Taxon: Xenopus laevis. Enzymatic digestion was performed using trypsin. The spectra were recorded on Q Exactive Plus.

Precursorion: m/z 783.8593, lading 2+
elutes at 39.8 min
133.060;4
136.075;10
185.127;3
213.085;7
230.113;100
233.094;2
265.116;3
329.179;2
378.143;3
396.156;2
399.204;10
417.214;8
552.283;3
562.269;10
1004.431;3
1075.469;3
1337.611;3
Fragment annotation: 133.060 [y(1)+ +N]; 230.113 [y(2)+ +P]; 329.179 [y(3)+ +V]; 1004.431 [b(10)+]; 1075.469 [b(11)+ +A]; 1337.611 [b(13)+ +YV]; 213.085 [y(2)-NH3+]; 136.075 [immonium Y]
Putative peptide: DKEATDGMGVAYVPN (prob. 90%)
PTMs: none
Formula: C66H103N17O25S
Precursor mass error: +0.6 ppm
Matched intensity: 75%
Bond coverage: 5 of 14
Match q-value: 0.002
Observed mass: 1565.704 Da
Residues whose order the peaks leave open: D1-V10